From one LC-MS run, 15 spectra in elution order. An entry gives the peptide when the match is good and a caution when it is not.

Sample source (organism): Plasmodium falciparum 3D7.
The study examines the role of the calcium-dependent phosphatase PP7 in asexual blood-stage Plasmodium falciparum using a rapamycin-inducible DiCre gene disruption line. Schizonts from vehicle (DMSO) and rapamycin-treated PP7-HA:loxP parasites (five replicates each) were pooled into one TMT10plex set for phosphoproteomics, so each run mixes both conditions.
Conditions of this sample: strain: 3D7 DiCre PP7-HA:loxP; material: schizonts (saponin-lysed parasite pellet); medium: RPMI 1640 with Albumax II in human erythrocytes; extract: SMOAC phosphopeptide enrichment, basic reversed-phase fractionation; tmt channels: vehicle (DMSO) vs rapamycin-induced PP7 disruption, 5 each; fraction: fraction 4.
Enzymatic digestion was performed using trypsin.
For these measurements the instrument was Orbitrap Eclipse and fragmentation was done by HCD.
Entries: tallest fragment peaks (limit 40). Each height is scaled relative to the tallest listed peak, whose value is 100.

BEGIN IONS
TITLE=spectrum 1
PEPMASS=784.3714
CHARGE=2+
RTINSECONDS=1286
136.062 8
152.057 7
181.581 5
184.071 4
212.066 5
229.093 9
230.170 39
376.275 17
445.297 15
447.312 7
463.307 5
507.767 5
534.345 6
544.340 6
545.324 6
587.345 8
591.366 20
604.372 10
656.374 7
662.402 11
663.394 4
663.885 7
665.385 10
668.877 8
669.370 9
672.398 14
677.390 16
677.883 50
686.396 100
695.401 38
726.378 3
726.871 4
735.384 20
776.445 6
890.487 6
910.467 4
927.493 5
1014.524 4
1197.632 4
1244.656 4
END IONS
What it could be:
* [TMT6plex]-SNRS[Phospho]RDS[Phospho]K[TMT6plex], 85%
* [TMT6plex]-S[Phospho]NRSRDS[Phospho]K[TMT6plex], 5%
Theoretical neutral mass: 1566.7322 Da
Precursor error: -2.5 ppm
Precursor neutral mass: 1566.728 Da
Residues the ladder does not order: S1-R3, S4-S7
Labelled peaks, assuming the first: 230.170 whole tag; 376.275 y1; 445.297 y2-H3PO4; 587.345 b3; 656.374 b4-H3PO4; 735.384 precursor-H3PO4++; 927.493 b6-H3PO4

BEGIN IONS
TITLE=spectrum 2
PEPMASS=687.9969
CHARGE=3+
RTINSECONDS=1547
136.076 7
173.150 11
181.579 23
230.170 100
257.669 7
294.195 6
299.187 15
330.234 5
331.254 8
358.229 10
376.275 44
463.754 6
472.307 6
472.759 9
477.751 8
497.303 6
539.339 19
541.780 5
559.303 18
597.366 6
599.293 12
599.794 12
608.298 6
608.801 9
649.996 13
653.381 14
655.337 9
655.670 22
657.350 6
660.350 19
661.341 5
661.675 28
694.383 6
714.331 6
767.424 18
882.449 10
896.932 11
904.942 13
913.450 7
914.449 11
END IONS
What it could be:
* [TMT6plex]-QRT[Phospho]NNEQDNNYK[TMT6plex], 99%
Theoretical neutral mass: 2060.9682 Da
Precursor error: +0.3 ppm
Precursor neutral mass: 2060.969 Da
Residues the ladder does not order: T3-Q7
Labelled peaks: 136.076 Y immonium; 230.170 whole tag; 257.669 b2++; 299.187 b3-H3PO4++; 330.234 a1; 358.229 b1; 376.275 y1; 477.751 b6-H3PO4++; 497.303 b2-NH3; 539.339 y2; 541.780 b7-H3PO4++; 597.366 b3-H3PO4; 599.293 b8-H3PO4++; 599.794 b8-H3PO4++ M+1; 653.381 y3; 655.337 precursor-H3PO4+++; 655.670 precursor-H3PO4+++ M+1; 767.424 y4; 882.449 y5

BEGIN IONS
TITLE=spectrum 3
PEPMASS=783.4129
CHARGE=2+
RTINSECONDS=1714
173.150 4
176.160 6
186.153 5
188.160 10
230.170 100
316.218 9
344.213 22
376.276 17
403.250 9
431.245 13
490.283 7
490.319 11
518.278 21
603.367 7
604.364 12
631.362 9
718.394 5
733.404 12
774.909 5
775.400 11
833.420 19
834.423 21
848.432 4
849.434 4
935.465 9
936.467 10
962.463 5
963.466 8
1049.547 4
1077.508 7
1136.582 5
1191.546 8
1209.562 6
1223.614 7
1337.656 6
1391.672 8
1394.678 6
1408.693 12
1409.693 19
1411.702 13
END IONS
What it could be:
* [TMT6plex]-NSSLSDENNK[TMT6plex], 99%
Theoretical neutral mass: 1564.8099 Da
Precursor error: +0.9 ppm
Precursor neutral mass: 1564.811 Da
Residues the ladder does not order: none
Labelled peaks: 230.170 whole tag; 316.218 a1; 344.213 b1; 376.276 y1; 403.250 a2; 431.245 b2; 490.283 a3; 490.319 y2; 518.278 b3; 603.367 a4; 604.364 y3; 631.362 b4; 718.394 b5; 733.404 y4; 833.420 b6; 848.432 y5; 849.434 y5 M+1; 935.465 y6; 936.467 y6 M+1; 962.463 b7

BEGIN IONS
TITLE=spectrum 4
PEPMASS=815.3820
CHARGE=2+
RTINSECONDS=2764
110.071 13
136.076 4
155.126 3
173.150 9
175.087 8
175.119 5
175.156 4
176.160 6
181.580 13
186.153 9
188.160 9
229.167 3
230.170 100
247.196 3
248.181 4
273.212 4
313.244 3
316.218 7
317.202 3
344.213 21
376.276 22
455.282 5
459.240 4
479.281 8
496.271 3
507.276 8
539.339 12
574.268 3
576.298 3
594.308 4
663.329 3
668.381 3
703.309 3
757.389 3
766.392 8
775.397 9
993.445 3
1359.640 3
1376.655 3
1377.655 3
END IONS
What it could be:
* [TMT6plex]-NYSS[Phospho]SNEYK[TMT6plex], 70%
* [TMT6plex]-NYSSS[Phospho]NEYK[TMT6plex], 25%
Precursor neutral mass: 1628.749 Da
Labelled peaks, assuming the first: 136.076 Y immonium; 230.170 whole tag; 316.218 a1; 344.213 b1; 376.276 y1; 479.281 a2; 507.276 b2; 539.339 y2; 576.298 b3-H2O; 594.308 b3; 663.329 b4-H3PO4; 668.381 y3; 766.392 precursor-H3PO4++; 993.445 b7-H3PO4

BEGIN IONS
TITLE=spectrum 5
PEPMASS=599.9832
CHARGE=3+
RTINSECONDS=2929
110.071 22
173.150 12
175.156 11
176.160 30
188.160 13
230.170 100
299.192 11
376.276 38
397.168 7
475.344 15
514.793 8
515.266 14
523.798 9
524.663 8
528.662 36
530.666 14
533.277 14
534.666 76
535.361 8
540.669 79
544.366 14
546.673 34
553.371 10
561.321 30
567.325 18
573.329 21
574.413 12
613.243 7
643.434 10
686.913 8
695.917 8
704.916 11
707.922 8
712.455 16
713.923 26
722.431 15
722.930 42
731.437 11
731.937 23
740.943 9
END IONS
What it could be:
* [TMT6plex]-S[Phospho]TDK[TMT6plex]SS[Phospho]VVK[TMT6plex], 80%
* [TMT6plex]-S[Phospho]TDK[TMT6plex]S[Phospho]SVVK[TMT6plex], 15%
Precursor neutral mass: 1796.928 Da
Labelled peaks, assuming the first: 230.170 whole tag; 376.276 y1; 397.168 b1; 475.344 y2; 515.266 b3-H3PO4; 544.366 y6-H3PO4++; 567.325 precursor-H3PO4+++; 574.413 y3; 613.243 b3; 643.434 y4-H3PO4

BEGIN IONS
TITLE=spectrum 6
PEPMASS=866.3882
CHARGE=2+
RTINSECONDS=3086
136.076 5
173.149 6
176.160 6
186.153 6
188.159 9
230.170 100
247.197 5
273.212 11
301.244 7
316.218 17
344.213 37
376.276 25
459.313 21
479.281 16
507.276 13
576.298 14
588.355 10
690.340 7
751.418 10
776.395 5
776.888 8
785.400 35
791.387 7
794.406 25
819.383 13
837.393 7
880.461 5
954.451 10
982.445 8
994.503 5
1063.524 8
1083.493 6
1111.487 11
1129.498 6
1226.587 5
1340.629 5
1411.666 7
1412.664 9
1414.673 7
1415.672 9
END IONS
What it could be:
* [TMT6plex]-NYS[Phospho]NEYEM[Oxidation]K[TMT6plex], 99%
Theoretical neutral mass: 1730.7628 Da
Precursor error: -0.6 ppm
Precursor neutral mass: 1730.762 Da
Residues the ladder does not order: S3-M8
Labelled peaks: 136.076 Y immonium; 230.170 whole tag; 316.218 a1; 344.213 b1; 376.276 y1; 459.313 y2-CH4SO; 479.281 a2; 507.276 b2; 576.298 b3-H3PO4; 588.355 y3-CH4SO; 690.340 b4-H3PO4; 751.418 y4-CH4SO; 819.383 b5-H3PO4; 880.461 y5-CH4SO; 982.445 b6-H3PO4; 994.503 y6-CH4SO; 1111.487 b7-H3PO4

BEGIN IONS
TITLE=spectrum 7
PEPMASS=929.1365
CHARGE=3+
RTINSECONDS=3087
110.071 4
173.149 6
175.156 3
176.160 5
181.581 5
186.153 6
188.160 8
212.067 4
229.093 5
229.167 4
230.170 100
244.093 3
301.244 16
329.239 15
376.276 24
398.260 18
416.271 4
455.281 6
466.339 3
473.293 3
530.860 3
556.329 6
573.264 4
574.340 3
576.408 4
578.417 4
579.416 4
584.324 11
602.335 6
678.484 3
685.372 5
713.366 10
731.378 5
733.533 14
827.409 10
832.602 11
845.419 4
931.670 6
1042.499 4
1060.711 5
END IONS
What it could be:
* [TMT6plex]-VSGEENT[Phospho]NNNNNEEVVK[TMT6plex]K[TMT6plex], 95%
Theoretical neutral mass: 2784.3900 Da
Precursor error: -0.8 ppm
Precursor neutral mass: 2784.388 Da
Residues the ladder does not order: T7-E13
Labelled peaks: 229.093 NN internal; 230.170 whole tag; 244.093 EN internal; 301.244 a1; 329.239 b1; 376.276 y1; 398.260 b2-H2O; 416.271 b2; 455.281 b3-H2O; 466.339 y4++; 473.293 b3; 530.860 y5++; 574.340 a4; 584.324 b4-H2O; 602.335 b4; 713.366 b5-H2O; 731.378 b5; 733.533 y2; 827.409 b6-H2O; 832.602 y3; 845.419 b6; 931.670 y4; 1042.499 b8-H3PO4; 1060.711 y5

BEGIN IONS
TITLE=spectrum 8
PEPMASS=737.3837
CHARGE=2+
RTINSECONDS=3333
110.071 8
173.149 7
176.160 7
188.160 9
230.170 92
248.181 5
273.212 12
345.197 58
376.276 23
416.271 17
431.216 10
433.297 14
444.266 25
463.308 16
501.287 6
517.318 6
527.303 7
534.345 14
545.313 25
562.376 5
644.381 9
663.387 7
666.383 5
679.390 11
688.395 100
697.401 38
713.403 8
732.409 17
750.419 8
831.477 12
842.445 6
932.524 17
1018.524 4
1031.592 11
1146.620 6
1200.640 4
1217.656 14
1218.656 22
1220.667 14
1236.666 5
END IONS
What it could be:
* [TMT6plex]-DVTVS[Phospho]ETGK[TMT6plex], 99%
Theoretical neutral mass: 1472.7529 Da
Precursor error: -0.1 ppm
Precursor neutral mass: 1472.753 Da
Residues the ladder does not order: none
Labelled peaks: 230.170 whole tag; 345.197 b1; 376.276 y1; 416.271 a2; 433.297 y2; 444.266 b2; 517.318 a3; 527.303 b3-H2O; 534.345 y3; 545.313 b3; 644.381 b4; 663.387 y4; 688.395 precursor-H3PO4++; 713.403 b5-H3PO4; 732.409 y5-H3PO4; 831.477 y6-H3PO4; 842.445 b6-H3PO4; 932.524 y7-H3PO4; 1031.592 y8-H3PO4

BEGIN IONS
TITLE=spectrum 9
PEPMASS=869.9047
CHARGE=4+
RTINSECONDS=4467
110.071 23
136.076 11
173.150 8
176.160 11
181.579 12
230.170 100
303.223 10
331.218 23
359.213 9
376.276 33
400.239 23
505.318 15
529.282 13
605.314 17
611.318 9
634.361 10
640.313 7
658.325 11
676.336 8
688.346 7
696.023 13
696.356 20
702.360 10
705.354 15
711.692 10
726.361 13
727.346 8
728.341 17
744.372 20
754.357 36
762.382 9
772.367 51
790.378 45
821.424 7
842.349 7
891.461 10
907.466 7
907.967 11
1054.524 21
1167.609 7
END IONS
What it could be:
* [TMT6plex]-ENTNIMS[Phospho]RDK[TMT6plex]S[Phospho]DYHIYEQEEK[TMT6plex], 45%
* [TMT6plex]-ENTNIMS[Phospho]RDK[TMT6plex]SDY[Phospho]HIYEQEEK[TMT6plex], 20%
* [TMT6plex]-ENTNIMSRDK[TMT6plex]S[Phospho]DY[Phospho]HIYEQEEK[TMT6plex], 20%
Precursor neutral mass: 3475.590 Da
Labelled peaks, assuming the first: 110.071 H immonium; 136.076 Y immonium; 230.170 whole tag; 331.218 a1; 359.213 b1; 376.276 y1; 505.318 y2; 634.361 y3; 688.346 b4; 891.461 y5; 1054.524 y6; 1167.609 y7

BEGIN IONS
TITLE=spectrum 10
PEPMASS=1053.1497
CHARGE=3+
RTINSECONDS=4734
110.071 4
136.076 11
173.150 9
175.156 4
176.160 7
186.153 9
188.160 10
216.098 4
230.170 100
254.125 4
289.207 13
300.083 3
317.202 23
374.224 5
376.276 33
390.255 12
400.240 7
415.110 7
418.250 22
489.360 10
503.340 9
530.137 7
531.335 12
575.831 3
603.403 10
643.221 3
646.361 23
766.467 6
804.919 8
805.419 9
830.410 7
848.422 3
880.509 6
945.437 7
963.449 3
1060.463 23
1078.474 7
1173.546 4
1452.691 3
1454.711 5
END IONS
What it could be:
* [TMT6plex]-STLDSDDDIY[Phospho]DNTNENRNYNIK[TMT6plex], 70%
* [TMT6plex]-STLDS[Phospho]DDDIYDNTNENRNYNIK[TMT6plex], 15%
* [TMT6plex]-STLDSDDDIYDNT[Phospho]NENRNYNIK[TMT6plex], 10%
Precursor neutral mass: 3156.427 Da
Labelled peaks, assuming the first: 136.076 Y immonium; 216.098 NT internal; 230.170 whole tag; 289.207 a1; 317.202 b1; 376.276 y1; 390.255 a2; 400.240 b2-H2O; 418.250 b2; 489.360 y2; 503.340 a3; 531.335 b3; 575.831 y7++; 603.403 y3; 646.361 b4; 766.467 y4; 804.919 y11++; 805.419 y11++ M+1; 830.410 b6-H2O; 848.422 b6; 880.509 y5; 945.437 b7-H2O; 963.449 b7; 1060.463 b8-H2O; 1078.474 b8; 1173.546 b9-H2O

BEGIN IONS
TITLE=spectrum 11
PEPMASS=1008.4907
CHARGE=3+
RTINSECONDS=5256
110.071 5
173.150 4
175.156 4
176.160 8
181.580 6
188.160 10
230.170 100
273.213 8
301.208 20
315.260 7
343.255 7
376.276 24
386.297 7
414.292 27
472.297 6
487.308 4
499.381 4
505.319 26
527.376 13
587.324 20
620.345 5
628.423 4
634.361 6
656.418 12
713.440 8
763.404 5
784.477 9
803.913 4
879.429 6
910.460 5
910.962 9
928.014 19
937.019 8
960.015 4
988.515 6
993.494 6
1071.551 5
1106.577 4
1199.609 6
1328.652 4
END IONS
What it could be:
* [TMT6plex]-LEDYEK[TMT6plex]EGS[Phospho]NVDITEEEEK[TMT6plex], 99%
Theoretical neutral mass: 3022.4516 Da
Precursor error: -0.4 ppm
Precursor neutral mass: 3022.450 Da
Residues the ladder does not order: Y4-E5, K6-D12, T14-E15
Labelled peaks: 230.170 whole tag; 315.260 a1; 343.255 b1; 376.276 y1; 472.297 b2; 487.308 y2-H2O; 505.319 y2; 587.324 b3; 634.361 y3; 763.404 y4; 879.429 b5; 910.460 b12-H3PO4++; 910.962 b12-H3PO4++ M+1; 993.494 y6; 1106.577 y7

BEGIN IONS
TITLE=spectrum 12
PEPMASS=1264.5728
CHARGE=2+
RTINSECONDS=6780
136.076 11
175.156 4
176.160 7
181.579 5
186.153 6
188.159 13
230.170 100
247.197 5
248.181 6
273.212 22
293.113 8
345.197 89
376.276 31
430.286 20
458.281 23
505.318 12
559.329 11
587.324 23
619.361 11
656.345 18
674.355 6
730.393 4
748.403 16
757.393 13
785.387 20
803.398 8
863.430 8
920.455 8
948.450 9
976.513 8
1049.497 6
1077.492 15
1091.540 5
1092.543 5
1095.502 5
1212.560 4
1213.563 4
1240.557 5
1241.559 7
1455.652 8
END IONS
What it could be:
* [TMT6plex]-DLES[Phospho]EYEYVDIDENEK[TMT6plex], 65%
* [TMT6plex]-DLESEYEY[Phospho]VDIDENEK[TMT6plex], 30%
Precursor neutral mass: 2527.131 Da
Labelled peaks, assuming the first: 136.076 Y immonium; 230.170 whole tag; 293.113 EY internal; 345.197 b1; 376.276 y1; 430.286 a2; 458.281 b2; 505.318 y2; 559.329 a3; 587.324 b3; 619.361 y3; 656.345 b4-H3PO4; 730.393 y4-H2O; 748.403 y4; 785.387 b5-H3PO4; 863.430 y5; 948.450 b6-H3PO4; 976.513 y6; 1077.492 b7-H3PO4; 1091.540 y7; 1092.543 y7 M+1; 1240.557 b8-H3PO4; 1241.559 b8-H3PO4 M+1

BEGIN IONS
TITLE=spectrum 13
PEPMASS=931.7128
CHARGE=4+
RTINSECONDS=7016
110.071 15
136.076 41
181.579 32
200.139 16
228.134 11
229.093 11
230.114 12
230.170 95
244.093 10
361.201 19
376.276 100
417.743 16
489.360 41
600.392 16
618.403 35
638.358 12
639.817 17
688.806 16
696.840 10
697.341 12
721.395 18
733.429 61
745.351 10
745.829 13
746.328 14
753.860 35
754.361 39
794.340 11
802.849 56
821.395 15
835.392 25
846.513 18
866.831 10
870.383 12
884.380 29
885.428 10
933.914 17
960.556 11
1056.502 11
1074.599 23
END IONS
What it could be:
* [TMT6plex]-HRDT[Phospho]IEEADNNYVVENITQVNNIDEIK[TMT6plex], 99%
Theoretical neutral mass: 3722.8195 Da
Precursor error: +0.7 ppm
Precursor neutral mass: 3722.822 Da
Residues the ladder does not order: H1-D3, T4-D9, V14-V20
Labelled peaks: 110.071 H immonium; 136.076 Y immonium; 200.139 NI-CO internal; 228.134 NI internal; 229.093 NN internal; 230.114 TQ internal; 230.170 whole tag; 244.093 EN internal; 361.201 b4-H3PO4++; 376.276 y1; 417.743 b5-H3PO4++; 489.360 y2; 600.392 y3-H2O; 618.403 y3; 638.358 b3; 639.817 b9-H3PO4++; 688.806 b9++; 696.840 b10-H3PO4++; 697.341 b10-H3PO4++ M+1; 721.395 b4-H3PO4; 733.429 y4; 745.829 b10++; 746.328 b10++ M+1; 753.860 b11-H3PO4++; 754.361 b11-H3PO4++ M+1; 794.340 b11-NH3++; 802.849 b11++; 835.392 b12-H3PO4++; 846.513 y5; 884.380 b12++; 933.914 b13++; 960.556 y6; 1074.599 y7

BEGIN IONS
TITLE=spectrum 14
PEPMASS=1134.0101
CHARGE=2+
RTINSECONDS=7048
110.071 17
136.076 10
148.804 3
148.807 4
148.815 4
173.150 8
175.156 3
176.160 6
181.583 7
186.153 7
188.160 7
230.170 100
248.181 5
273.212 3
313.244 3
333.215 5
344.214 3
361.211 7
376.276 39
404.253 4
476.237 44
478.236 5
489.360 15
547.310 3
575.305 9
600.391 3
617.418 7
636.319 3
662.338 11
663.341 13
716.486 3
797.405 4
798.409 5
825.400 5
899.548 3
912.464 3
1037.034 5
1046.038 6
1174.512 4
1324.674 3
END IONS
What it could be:
* [TMT6plex]-MDVSYYS[Phospho]DNS[Phospho]VQIK[TMT6plex], 50%
* [TMT6plex]-MDVSYY[Phospho]SDNS[Phospho]VQIK[TMT6plex], 30%
* [TMT6plex]-MDVSYY[Phospho]S[Phospho]DNSVQIK[TMT6plex], 15%
Precursor neutral mass: 2266.006 Da
Labelled peaks, assuming the first: 136.076 Y immonium; 230.170 whole tag; 333.215 a1; 361.211 b1; 376.276 y1; 476.237 b2; 489.360 y2; 547.310 a3; 575.305 b3; 600.391 y3-NH3; 617.418 y3; 662.338 b4; 716.486 y4; 797.405 a5; 825.400 b5; 899.548 y6-H3PO4

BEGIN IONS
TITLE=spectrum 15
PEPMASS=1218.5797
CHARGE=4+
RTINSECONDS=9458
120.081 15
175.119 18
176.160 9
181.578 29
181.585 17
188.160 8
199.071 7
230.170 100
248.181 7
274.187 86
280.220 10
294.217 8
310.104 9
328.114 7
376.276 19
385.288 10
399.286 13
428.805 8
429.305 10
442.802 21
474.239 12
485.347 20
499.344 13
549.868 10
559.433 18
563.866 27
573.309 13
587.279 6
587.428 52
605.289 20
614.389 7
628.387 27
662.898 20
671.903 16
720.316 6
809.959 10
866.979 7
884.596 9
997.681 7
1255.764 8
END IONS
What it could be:
* [TMT6plex]-K[TMT6plex]PLSIEESFENSEES[Phospho]EES[Phospho]VADIQQLEEK[TMT6plex]VDESDVR, 40%
* [TMT6plex]-K[TMT6plex]PLSIEESFENS[Phospho]EESEES[Phospho]VADIQQLEEK[TMT6plex]VDESDVR, 20%
* [TMT6plex]-K[TMT6plex]PLSIEESFENS[Phospho]EES[Phospho]EESVADIQQLEEK[TMT6plex]VDESDVR, 20%
Precursor neutral mass: 4870.290 Da
Labelled peaks, assuming the first: 120.081 F immonium; 175.119 y1; 230.170 whole tag; 274.187 y2; 294.217 b1++; 399.286 b3++; 442.802 b4++; 499.344 b5++; 559.433 a1; 563.866 b6++; 587.279 y5-H2O; 587.428 b1; 605.289 y5; 628.387 b7++; 662.898 b8-H2O++; 671.903 b8++; 720.316 y6; 809.959 b10++; 866.979 b11++; 884.596 b4; 997.681 b5; 1255.764 b7